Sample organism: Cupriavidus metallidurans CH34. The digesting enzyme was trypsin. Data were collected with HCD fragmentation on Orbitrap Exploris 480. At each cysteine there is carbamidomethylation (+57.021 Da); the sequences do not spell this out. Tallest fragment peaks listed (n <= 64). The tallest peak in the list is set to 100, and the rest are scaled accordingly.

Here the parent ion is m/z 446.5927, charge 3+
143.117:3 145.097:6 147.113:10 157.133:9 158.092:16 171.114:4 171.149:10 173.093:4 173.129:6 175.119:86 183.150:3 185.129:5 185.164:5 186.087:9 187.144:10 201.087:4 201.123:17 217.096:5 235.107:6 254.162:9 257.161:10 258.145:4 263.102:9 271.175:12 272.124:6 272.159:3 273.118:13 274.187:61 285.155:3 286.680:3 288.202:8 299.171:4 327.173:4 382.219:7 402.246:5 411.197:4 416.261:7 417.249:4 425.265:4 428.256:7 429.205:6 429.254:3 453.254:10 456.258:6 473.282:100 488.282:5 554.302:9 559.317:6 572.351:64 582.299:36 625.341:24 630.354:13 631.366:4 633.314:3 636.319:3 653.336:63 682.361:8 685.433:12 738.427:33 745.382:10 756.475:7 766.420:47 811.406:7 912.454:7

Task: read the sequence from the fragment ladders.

The neutral mass calculated from the precursor m/z 446.5927 and charge 3+ is 1336.756 Da.

y series, C-terminal residue first, counted from water plus a proton (19.018):
y1 175.119: +156.101 = R
y2 288.202: +113.083 = L/I
y3 416.261: +128.059 = Q
y4 473.282: +57.021 = G
y5 572.351: +99.069 = V
y6 685.433: +113.082 = L/I
y7 756.475: +71.042 = A
Delta (MH+ - last y): 581.29 = an open gap

We read the b series from the N-terminus, starting from a proton (1.007):
b2 254.162: +253.155 = maybe P + R; order not shown
b3 382.219: +128.057 = Q
b4 453.254: +71.035 = A
b5 582.299: +129.045 = E
b6 653.336: +71.037 = A
b7 766.420: +113.084 = L/I

Putting the steps together: [253.155 Da]QAEALVGQLR. This is not a full sequence. L stands for leucine or isoleucine, which have the same mass.

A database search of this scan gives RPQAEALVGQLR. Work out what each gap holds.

253.155 = RP (calculated 253.154)
Total: 1336.758 Da calculated, 1336.756 Da from the precursor.

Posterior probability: 99%
Identified fragments:
internal-AL-CO: 157.133
y1-NH3: 158.092
internal-AE-CO: 173.093
y1: 175.119
internal-AL: 185.129
internal-GQ: 186.087
internal-AE: 201.087
b2: 254.162
y2-NH3: 271.175
internal-AEA: 272.124
internal-VGQ: 285.155
y5^2+: 286.680
y2: 288.202
internal-GQL: 299.171
b6^2+: 327.173
b3: 382.219
y3: 416.261
b4: 453.254
y4-NH3: 456.258
y4: 473.282
y5: 572.351
b5: 582.299
b6: 653.336
y6: 685.433
a7: 738.427
y7: 756.475
b7: 766.420
Probable co-eluting peptide: VVDLTEGAHIER, 3+, precursor 446.91. Ions: y4 554.302, y5 625.341, y6 682.361, y7 811.406, y8 912.454